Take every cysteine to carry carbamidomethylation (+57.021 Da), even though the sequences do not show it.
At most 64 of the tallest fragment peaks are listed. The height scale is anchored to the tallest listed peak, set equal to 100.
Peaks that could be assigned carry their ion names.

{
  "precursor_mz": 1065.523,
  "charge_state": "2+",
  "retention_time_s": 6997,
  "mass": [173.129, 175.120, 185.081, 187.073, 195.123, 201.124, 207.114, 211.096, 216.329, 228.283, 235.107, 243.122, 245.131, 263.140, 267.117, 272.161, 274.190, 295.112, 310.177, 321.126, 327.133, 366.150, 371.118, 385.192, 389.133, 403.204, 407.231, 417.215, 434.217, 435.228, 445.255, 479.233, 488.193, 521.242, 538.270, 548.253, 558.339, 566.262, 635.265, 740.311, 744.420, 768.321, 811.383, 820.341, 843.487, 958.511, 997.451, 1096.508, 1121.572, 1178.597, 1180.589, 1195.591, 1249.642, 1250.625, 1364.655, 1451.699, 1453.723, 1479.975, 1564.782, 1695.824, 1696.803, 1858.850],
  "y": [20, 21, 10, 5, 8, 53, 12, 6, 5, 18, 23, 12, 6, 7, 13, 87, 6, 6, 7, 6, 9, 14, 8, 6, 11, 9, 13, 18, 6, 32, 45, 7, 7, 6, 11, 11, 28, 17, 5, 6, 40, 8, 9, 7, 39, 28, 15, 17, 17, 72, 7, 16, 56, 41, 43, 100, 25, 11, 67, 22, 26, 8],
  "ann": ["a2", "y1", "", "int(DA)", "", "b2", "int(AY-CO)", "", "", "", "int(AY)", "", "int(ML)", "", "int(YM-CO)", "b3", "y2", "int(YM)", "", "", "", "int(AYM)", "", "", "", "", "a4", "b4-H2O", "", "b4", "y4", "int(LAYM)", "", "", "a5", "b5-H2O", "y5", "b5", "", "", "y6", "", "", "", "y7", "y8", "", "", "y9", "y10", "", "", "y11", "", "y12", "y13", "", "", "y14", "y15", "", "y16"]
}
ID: SLAYMLSDAGYDVWLGNVR, probability 0.99
Formula: C96H144N24O29S | Calculated monoisotopic mass: 2129.0252 Da | Share of listed intensity explained: 74% | Backbone bonds with an ion: 16 of 18 | Protein: Egg-specific protein (693022, Q17219) | Residues: 257-275 | Taxon: Bombyx mori | Precursor neutral mass: 2129.031 Da | Residues whose order the peaks leave open: S1-L2, G16-N17

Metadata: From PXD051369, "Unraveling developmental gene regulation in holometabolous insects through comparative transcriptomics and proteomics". organism=Bombyx mori. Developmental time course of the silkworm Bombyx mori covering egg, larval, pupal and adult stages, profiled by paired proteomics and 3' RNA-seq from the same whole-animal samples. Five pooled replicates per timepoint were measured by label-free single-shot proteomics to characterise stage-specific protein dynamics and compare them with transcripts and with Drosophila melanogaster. Recorded for this sample: material: whole animal; time: egg, freshly laid (white); stage: egg. The protease used was trypsin. Data were collected with HCD fragmentation on Orbitrap Exploris 480.